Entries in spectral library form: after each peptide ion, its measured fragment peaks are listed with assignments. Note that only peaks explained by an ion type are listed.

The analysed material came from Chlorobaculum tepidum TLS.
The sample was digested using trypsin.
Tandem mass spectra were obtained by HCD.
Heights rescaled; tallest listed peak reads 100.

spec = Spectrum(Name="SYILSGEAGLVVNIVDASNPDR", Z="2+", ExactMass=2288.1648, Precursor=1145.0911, m_z=[223.107,251.102,364.187,370.172,387.198,588.274,659.310,774.339,873.406,878.424,986.493,1100.533,1199.601,1298.672,1411.753,1468.773,1539.809,1668.850,1725.876,1726.876], i=[56,76,40,21,20,21,100,26,30,16,19,51,81,75,22,66,42,14,22,26], ion=["a(2)","b(2)","b(3)","y(3)-NH3","y(3)","y(5)","y(6)","y(7)","y(8)","b(9)","y(9)","y(10)","y(11)","y(12)","y(13)","y(14)","y(15)","y(16)","y(17)","y(17) isotope"])
Est. probability: 99%

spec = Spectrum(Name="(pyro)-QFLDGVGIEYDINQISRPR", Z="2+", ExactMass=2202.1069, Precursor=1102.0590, m_z=[272.171,286.140,372.191,487.217,515.303,544.239,615.315,631.335,643.306,700.328,780.911,853.464,858.954,966.542,983.576,1081.574,1093.054,1244.635,1261.663,1373.677,1543.787,1560.820], i=[10,9,6,7,6,13,8,19,6,6,6,8,100,4,16,8,11,6,6,14,13,8], ion=["y(2)","internal LDG","b(3)","b(4)","y(4)","b(5)","a(6)","y(10)^2","b(6)","b(7)","y(13)^2","y(7)-NH3","y(15)^2","y(8)-NH3","y(8)","y(9)-NH3","parent-H2O^2","y(10)-NH3","y(10)","y(11)-NH3","y(13)-NH3","y(13)"])
Est. probability: 99%